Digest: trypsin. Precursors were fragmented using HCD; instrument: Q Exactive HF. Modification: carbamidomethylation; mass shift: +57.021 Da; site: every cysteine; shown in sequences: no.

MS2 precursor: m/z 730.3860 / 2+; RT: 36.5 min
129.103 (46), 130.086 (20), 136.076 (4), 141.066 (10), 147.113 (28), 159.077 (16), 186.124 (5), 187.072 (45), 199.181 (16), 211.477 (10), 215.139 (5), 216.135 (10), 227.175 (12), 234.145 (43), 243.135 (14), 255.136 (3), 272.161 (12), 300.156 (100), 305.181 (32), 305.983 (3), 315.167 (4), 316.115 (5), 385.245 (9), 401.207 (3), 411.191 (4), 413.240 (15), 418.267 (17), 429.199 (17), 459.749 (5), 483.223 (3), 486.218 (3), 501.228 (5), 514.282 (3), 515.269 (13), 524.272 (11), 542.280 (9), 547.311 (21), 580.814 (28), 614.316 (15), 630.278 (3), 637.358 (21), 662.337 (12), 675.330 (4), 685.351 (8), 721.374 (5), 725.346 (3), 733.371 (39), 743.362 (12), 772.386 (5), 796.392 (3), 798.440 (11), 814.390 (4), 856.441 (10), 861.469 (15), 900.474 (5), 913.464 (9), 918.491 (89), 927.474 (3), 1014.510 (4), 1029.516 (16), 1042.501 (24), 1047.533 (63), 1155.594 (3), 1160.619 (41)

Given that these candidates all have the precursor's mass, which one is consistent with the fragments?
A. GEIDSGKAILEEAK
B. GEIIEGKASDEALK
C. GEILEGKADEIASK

Answer: C, GEILEGKADEIASK.

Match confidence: very strong, 99%
Labelled peaks:
- y1-H2O, 129.103
- y1-NH3, 130.086
- y1, 147.113
- a2, 159.077
- int. GK, 186.124
- b2, 187.072
- int. IL-CO, 199.181
- int. EI-CO, 215.139
- y2-H2O, 216.135
- int. IL, 227.175
- y2, 234.145
- int. EI, 243.135
- a3, 272.161
- b3, 300.156
- y3, 305.181
- int. EGK, 315.167
- int. ADE, 316.115
- a4, 385.245
- b4, 413.240
- y4, 418.267
- int. ADEI, 429.199
- y9^2, 459.749
- y10-H2O^2, 515.269
- y10^2, 524.272
- b5, 542.280
- y5, 547.311
- y11^2, 580.814
- y12^2, 637.358
- y6, 662.337
- y7, 733.371
- b8, 798.440
- y8, 861.469
- y9-H2O, 900.474
- b9, 913.464
- y9, 918.491
- a10, 1014.510
- y10-H2O, 1029.516
- b10, 1042.501
- y10, 1047.533
- b11, 1155.594
- y11, 1160.619